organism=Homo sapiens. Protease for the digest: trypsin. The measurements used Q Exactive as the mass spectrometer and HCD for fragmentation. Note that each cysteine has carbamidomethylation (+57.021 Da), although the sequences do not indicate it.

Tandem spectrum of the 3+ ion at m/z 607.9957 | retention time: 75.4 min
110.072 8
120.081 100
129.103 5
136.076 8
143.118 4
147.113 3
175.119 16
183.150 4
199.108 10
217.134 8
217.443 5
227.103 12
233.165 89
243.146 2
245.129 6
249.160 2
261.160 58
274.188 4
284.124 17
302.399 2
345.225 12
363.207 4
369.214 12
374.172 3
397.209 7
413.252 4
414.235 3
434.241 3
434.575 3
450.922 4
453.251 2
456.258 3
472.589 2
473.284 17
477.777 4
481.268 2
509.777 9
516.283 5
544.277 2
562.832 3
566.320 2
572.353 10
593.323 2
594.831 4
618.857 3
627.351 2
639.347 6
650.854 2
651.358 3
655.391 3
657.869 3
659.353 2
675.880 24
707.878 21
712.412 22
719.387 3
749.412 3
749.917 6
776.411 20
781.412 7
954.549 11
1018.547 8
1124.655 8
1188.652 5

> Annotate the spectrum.
immonium F (120.081), a2 (233.165), b2 (261.160), y12-CH4SO++ (675.880), y7-CH4SO (712.412), y12++ (707.878), y7 (776.411), y4 (473.284), internal-PEG (284.124), y1 (175.119), internal-PE (227.103), y3 (345.225), y8-CH4SO (954.549), y5 (572.353), internal-PE-CO (199.108), y8++ (509.777), y8 (1018.547), y10-CH4SO (1124.655), internal-FP-CO (217.134), internal-PEGI (397.209), y13++ (781.412), internal-FP (245.129), internal-PEGIK[GG] (639.347), y10 (1188.652), y2 (274.188), internal-GIK[GG] (413.252), y10++ (594.831), y8-CH4SO++ (477.777), internal-FPE (374.172), y10-CH4SO++ (562.832), y4-NH3 (456.258), y6-CH4SO (655.391), y13-CH4SO++ (749.412), y6 (719.387), y9++ (566.320), y11-CH4SO++ (627.351), y11++ (659.353)

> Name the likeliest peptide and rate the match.
- FLFPEGIK[GG]GM[Oxidation]VQAVR	0.99